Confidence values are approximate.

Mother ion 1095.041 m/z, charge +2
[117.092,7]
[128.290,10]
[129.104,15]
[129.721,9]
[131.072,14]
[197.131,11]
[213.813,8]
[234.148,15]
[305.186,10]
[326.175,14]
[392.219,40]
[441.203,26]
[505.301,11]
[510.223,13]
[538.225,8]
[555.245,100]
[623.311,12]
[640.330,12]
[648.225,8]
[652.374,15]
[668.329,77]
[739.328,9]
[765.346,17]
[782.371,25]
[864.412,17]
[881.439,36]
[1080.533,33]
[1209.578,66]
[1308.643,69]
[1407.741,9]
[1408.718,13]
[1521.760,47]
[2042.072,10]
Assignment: (+26)-LGEDNINVVEGNEQFISASK - 0.75
Observed mass: 2188.067 Da
Matched peaks: b(5) (555.25), b(6) (668.33), y(12) (1308.64), y(11) (1209.58), y(14) (1521.76), y(4) (392.22), b(8) (881.44), y(10) (1080.53), b(4) (441.20), b(7) (782.37), b(7)-NH3 (765.35), b(8)-NH3 (864.41), y(6) (652.37), y(2) (234.15), y(1)-H2O (129.10), b(3) (326.18), a(6) (640.33), y(5) (505.30), b(2) (197.13), y(3) (305.19), y(13) (1407.74), b(5)-NH3 (538.23)

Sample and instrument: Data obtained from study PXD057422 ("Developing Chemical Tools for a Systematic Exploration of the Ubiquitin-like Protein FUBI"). Species of origin: Homo sapiens. Sample conditions: strain: HEK293T; material: cell lysate pulldown; extract: neutravidin affinity pulldown. The peptides result from digestion with trypsin. The mass spectrometer used for acquisition was Orbitrap Exploris 480. Fragment peaks have been charge-reduced to 1+ wherever their charge could be determined.